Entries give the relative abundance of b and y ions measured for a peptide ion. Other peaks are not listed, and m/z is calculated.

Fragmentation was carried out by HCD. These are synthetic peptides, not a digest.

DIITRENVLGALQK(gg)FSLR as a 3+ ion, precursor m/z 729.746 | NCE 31
175.119 (19) [y1]
229.118 (20) [b2]
288.203 (8) [y2]
342.202 (9) [b3]
375.235 (24) [y3]
382.724 (9) [y5^2]
421.722 (12) [b7^2]
446.754 (12) [y6^2]
471.256 (28) [b8^2]
503.296 (26) [y7^2]
522.303 (53) [y4]
527.798 (7) [b9^2]
538.814 (8) [y8^2]
556.309 (38) [b10^2]
567.325 (18) [y9^2]
591.828 (20) [b11^2]
623.867 (11) [y10^2]
648.370 (6) [b12^2]
712.399 (4) [b13^2]
728.394 (5) [b6]
764.441 (71) [y5]
833.468 (10) [b14^2]
842.437 (41) [b7]
892.500 (100) [y6]
907.002 (5) [b15^2]
941.505 (96) [b8]
950.518 (6) [b16^2]
980.060 (53) [y16^2]
1005.584 (40) [y7]
1054.589 (31) [b9]
1076.621 (13) [y8]
1111.611 (27) [b10]
1133.643 (81) [y9]
1182.648 (61) [b11]
1246.727 (11) [y10]
1295.732 (18) [b12]
1423.790 (7) [b13]

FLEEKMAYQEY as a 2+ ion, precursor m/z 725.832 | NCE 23
182.081 (55) [y1]
261.160 (98) [b2]
311.124 (46) [y2]
390.202 (26) [b3]
439.182 (35) [y3]
506.744 (4) [b8^2]
519.245 (19) [b4]
570.773 (51) [b9^2]
595.755 (7) [y9^2]
602.246 (26) [y4]
635.295 (98) [b10^2]
647.340 (12) [b5]
652.297 (7) [y10^2]
673.283 (4) [y5]
778.380 (19) [b6]
804.323 (7) [y6]
849.417 (76) [b7]
932.418 (20) [y7]
1012.481 (70) [b8]
1061.461 (30) [y8]
1140.539 (89) [b9]
1190.503 (100) [y9]
1269.582 (29) [b10]
1303.588 (8) [y10]

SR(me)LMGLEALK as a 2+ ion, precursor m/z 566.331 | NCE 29
147.113 (50) [y1]
260.197 (25) [y2]
331.234 (20) [y3]
401.218 (16) [b7^2]
436.737 (18) [b8^2]
630.382 (5) [y6]
672.386 (17) [b6]
761.423 (4) [y7]
801.429 (62) [b7]
872.466 (100) [b8]
874.507 (14) [y8]
985.550 (81) [b9]

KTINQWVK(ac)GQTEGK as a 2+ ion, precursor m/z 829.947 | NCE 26
147.113 (12) [y1]
204.134 (65) [y2]
230.150 (11) [b2]
333.177 (23) [y3]
343.234 (14) [b3]
434.225 (43) [y4]
457.277 (3) [b4]
562.283 (5) [y5]
585.336 (25) [b5]
613.338 (4) [b10^2]
619.305 (93) [y6]
663.862 (6) [b11^2]
765.899 (12) [y13^2]
771.415 (34) [b6]
789.410 (100) [y7]
870.483 (49) [b7]
888.479 (61) [y8]
1040.589 (45) [b8]
1074.558 (71) [y9]
1097.610 (10) [b9]
1202.616 (24) [y10]
1225.669 (23) [b10]
1316.659 (46) [y11]
1326.716 (18) [b11]
1429.743 (19) [y12]
1455.759 (26) [b12]
1512.781 (9) [b13]
1530.791 (26) [y13]

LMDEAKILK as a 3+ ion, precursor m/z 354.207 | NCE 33
147.113 (100) [y1]
245.132 (4) [b2]
260.197 (51) [y2]
286.710 (4) [y5^2]
351.231 (2) [y6^2]
360.159 (5) [b3]
373.281 (35) [y3]
408.745 (13) [y7^2]
474.265 (4) [y8^2]
501.376 (22) [y4]
572.413 (45) [y5]
688.333 (11) [b6]
701.456 (30) [y6]
801.417 (3) [b7]
816.483 (54) [y7]

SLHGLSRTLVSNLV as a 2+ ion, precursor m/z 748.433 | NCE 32
118.086 (5) [y1]
201.123 (6) [b2]
231.170 (24) [y2]
338.182 (62) [b3]
345.213 (3) [y3]
395.204 (21) [b4]
426.738 (15) [b8^2]
432.245 (5) [y4]
483.280 (38) [b9^2]
508.288 (11) [b5]
531.314 (2) [y5]
532.814 (41) [b10^2]
576.330 (55) [b11^2]
595.320 (3) [b6]
633.352 (100) [b12^2]
648.375 (70) [y12^2]
689.894 (34) [b13^2]
751.421 (5) [b7]
852.469 (5) [b8]
901.547 (5) [y8]
965.553 (22) [b9]
988.579 (22) [y9]
1064.621 (36) [b10]
1101.663 (15) [y10]
1151.653 (13) [b11]
1158.684 (97) [y11]
1265.696 (35) [b12]
1295.743 (11) [y12]

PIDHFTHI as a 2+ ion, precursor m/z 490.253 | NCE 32
132.102 (24) [y1]
211.144 (35) [b2]
269.161 (73) [y2]
326.171 (41) [b3]
327.672 (15) [y5^2]
370.208 (48) [y3]
385.185 (29) [y6^2]
424.706 (34) [b7^2]
441.727 (31) [y7^2]
463.230 (19) [b4]
517.277 (28) [y4]
610.298 (39) [b5]
654.336 (51) [y5]
711.346 (41) [b6]
769.363 (100) [y6]
848.405 (16) [b7]
882.447 (36) [y7]

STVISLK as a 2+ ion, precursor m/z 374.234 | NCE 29
147.113 (63) [y1]
189.087 (36) [b2]
260.197 (31) [y2]
280.194 (4) [y5^2]
288.155 (4) [b3]
347.229 (91) [y3]
460.313 (97) [y4]
559.381 (100) [y5]
660.429 (17) [y6]

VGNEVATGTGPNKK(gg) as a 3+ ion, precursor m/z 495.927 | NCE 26
131.081 (5) [y1^2]
157.097 (30) [b2]
261.156 (13) [y1]
271.140 (17) [b3]
300.677 (53) [y4^2]
329.188 (47) [y5^2]
379.711 (26) [y6^2]
389.251 (10) [y2]
400.183 (45) [b4]
408.222 (16) [y7^2]
458.746 (24) [y8^2]
494.265 (36) [y9^2]
499.251 (28) [b5]
503.294 (9) [y3]
543.799 (21) [y10^2]
570.288 (19) [b6]
600.346 (100) [y4]
613.312 (3) [b13^2]
657.368 (86) [y5]
665.341 (36) [y12^2]
671.336 (7) [b7]
693.852 (58) [y13^2]
728.357 (13) [b8]
758.416 (25) [y6]
815.437 (36) [y7]
829.405 (3) [b9]
916.485 (25) [y8]
987.522 (25) [y9]
1086.590 (5) [y10]

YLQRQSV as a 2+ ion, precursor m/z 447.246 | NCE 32
118.086 (6) [y1]
205.118 (5) [y2]
277.155 (7) [b2]
333.177 (1) [y3]
365.714 (2) [y6^2]
489.278 (15) [y4]
561.314 (6) [b4]
617.337 (100) [y5]
689.373 (3) [b5]
730.421 (43) [y6]
776.405 (3) [b6]

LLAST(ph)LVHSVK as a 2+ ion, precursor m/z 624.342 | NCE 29
147.113 (19) [y1]
227.175 (81) [b2]
246.181 (3) [y2]
298.213 (19) [b3]
333.213 (19) [y3]
385.245 (4) [b4]
470.272 (37) [y4]
475.739 (5) [y8^2]
511.258 (61) [y9^2]
567.800 (35) [y10^2]
569.341 (30) [y5]
682.425 (22) [y6]
778.411 (5) [b7]
863.439 (7) [y7]
915.470 (7) [b8]
950.471 (27) [y8]
1021.508 (100) [y9]
1101.570 (4) [b10]
1134.592 (5) [y10]

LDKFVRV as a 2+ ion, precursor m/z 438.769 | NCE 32
118.086 (6) [y1]
229.118 (9) [b2]
274.187 (11) [y2]
324.713 (21) [y5^2]
357.213 (1) [b3]
373.256 (24) [y3]
380.229 (7) [b6^2]
382.227 (23) [y6^2]
504.282 (3) [b4]
520.324 (100) [y4]
648.419 (51) [y5]
763.446 (56) [y6]